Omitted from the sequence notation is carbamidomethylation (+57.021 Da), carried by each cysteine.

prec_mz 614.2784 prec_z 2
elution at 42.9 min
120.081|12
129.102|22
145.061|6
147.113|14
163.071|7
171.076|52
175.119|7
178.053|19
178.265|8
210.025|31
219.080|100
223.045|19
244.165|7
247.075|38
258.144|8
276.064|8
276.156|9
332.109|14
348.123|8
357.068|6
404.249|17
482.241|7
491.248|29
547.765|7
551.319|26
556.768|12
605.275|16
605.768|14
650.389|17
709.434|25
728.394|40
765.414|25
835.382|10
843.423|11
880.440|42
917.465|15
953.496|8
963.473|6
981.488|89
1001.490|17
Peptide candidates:
  DMTDDVFKEK (almost certain)
Modifications: none | Elemental formula: C52H82N12O20S | Matched intensity: 64% | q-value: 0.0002 | Source protein: Formimidoyltransferase-cyclodeaminase (Ftcd, Q91XD4) | Protein positions: 504-513 | Precursor neutral mass: 1226.542 Da | Order taken from the database: none
What each peak is:
120.081 imm(F)
129.102 y1-H2O
147.113 y1
219.080 a2
247.075 b2
258.144 y2-H2O
276.156 y2
332.109 int. TDD
348.123 b3
404.249 y3
482.241 y8-H2O^2
491.248 y8^2
547.765 y9-H2O^2
551.319 y4
556.768 y9^2
605.275 p-H2O^2
605.768 p-NH3^2
650.389 y5
765.414 y6
880.440 y7
963.473 y8-H2O
981.488 y8

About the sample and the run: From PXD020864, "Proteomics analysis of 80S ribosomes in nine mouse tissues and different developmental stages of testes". Organism(s): Mus musculus. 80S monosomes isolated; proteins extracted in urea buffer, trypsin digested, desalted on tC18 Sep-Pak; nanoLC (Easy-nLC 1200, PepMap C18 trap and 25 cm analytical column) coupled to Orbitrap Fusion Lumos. Sample conditions: material: liver; time: adult; extract: 80S ribosome (monosome) proteins. The digest was prepared with trypsin. The instrument in this experiment was Orbitrap Fusion Lumos; ions were fragmented by HCD.